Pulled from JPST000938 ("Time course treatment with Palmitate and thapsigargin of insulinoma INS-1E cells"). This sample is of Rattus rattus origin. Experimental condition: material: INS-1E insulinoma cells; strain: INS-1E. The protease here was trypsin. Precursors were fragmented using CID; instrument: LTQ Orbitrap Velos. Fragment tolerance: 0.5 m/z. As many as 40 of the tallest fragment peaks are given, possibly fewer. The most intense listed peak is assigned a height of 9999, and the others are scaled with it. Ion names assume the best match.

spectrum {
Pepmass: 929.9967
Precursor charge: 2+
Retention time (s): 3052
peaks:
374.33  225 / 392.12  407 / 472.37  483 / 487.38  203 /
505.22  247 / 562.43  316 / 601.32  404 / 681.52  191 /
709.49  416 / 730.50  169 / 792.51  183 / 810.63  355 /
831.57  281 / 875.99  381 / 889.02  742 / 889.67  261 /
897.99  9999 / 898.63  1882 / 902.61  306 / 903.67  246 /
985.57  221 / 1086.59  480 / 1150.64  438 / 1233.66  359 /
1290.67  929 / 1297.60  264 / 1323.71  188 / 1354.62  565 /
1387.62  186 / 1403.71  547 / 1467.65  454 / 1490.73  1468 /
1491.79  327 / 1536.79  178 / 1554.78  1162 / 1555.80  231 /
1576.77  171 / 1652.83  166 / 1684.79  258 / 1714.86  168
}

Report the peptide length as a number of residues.
It has 14 residues.

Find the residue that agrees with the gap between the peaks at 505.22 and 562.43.
The separation is 57.21, consistent with glycine (G) at residue mass 57.02.

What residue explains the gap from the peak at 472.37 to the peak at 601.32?
The peaks are 128.95 apart, matching glutamate (E) with residue mass 129.04.

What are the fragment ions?
472.37: y4
601.32: y5 +E
730.50: y6 +E
831.57: y7 +T
902.61: y8 +A
1150.64: y10 +TM[Oxidation]
1297.60: y11 +F
1354.62: y12 +G
1467.65: y13 +L
392.12: b1 +[iTRAQ8plex]-S
505.22: b2 +L
562.43: b3 +G
709.49: b4 +F
810.63: b5 +T
1387.62: b10
1684.79: b13 +AII
487.38: b2-H2O
792.51: b5-H2O
1554.78: b12-NH3
1555.80: b12-NH3 isotope

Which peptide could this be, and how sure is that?
[iTRAQ8plex]-SLGFTM[Oxidation]ATEEAIIR
Confidence: confident
Not ruled out: none close

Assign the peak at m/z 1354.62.
m/z 1354.62 is labelled y12, which refers to the last 12 residues (GFTMATEEAIIR), charge 1+.